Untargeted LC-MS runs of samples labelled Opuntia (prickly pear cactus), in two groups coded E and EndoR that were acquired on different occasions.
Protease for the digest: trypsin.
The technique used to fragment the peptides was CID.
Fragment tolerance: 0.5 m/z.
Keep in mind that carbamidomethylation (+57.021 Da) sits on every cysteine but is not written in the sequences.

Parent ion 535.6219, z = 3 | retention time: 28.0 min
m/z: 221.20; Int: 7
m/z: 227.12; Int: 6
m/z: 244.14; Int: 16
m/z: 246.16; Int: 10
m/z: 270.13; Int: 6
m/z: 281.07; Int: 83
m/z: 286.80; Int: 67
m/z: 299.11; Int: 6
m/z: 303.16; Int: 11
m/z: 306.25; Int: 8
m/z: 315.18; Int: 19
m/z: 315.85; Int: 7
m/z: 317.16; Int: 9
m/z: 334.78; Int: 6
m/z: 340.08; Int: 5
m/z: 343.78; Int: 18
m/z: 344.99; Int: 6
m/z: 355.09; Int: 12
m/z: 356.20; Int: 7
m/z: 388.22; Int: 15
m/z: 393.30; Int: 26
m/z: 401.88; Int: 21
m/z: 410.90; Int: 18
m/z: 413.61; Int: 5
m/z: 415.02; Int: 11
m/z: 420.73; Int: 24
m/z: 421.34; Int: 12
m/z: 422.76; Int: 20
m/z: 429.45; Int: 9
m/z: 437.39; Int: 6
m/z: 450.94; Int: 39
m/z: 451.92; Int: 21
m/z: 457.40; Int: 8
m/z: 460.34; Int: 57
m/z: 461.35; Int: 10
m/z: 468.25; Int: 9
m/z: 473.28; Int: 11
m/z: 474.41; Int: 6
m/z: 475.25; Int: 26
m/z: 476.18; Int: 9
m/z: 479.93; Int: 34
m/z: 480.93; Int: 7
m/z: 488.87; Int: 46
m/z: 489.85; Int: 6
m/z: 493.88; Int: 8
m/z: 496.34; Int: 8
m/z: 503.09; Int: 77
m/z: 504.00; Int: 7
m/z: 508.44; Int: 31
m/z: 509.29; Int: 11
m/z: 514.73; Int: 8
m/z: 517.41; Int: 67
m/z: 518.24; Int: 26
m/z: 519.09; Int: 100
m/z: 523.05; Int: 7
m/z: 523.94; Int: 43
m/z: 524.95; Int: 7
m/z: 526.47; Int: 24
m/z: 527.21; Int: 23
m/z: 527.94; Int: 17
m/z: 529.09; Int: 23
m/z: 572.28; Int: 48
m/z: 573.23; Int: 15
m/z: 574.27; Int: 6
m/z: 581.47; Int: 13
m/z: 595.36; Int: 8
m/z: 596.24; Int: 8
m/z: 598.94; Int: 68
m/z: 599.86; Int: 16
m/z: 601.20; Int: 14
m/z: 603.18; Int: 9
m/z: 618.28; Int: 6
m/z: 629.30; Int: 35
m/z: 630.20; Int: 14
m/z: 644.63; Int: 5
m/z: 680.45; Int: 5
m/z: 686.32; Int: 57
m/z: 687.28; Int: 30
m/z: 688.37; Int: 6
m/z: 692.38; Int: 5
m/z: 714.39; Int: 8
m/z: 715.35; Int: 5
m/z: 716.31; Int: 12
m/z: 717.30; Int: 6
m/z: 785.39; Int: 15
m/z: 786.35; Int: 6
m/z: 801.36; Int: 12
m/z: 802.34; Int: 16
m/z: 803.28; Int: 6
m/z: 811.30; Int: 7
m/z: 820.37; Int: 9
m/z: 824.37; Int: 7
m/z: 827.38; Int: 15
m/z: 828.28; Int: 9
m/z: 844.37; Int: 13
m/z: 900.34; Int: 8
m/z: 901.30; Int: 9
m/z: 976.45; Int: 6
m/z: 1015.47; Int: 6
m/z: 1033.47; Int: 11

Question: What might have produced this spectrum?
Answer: ELIHQAQVGGPSAAAR
Certainty: 99%

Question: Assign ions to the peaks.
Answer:
246.16: y2
286.80: y6^2
299.11: y3-H2O
315.18: y7^2
317.16: y3
343.78: y8^2
388.22: y4
393.30: y9^2
410.90: b7^2
460.34: b8^2
475.25: y5
476.18: y5 iso1
479.93: b9-H2O^2
488.87: b9^2
508.44: b10-H2O^2
517.41: b10^2
572.28: y6
573.23: y6 iso1
629.30: y7
630.20: y7 iso1
680.45: b14^2
686.32: y8
687.28: y8 iso1
692.38: b6
785.39: y9
786.35: y9 iso1
802.34: b7-H2O
803.28: b7-H2O iso1
820.37: b7
976.45: b9
1015.47: b10-H2O
1033.47: b10

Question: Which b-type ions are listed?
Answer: b6, b7, b8, b9, b10 and b14.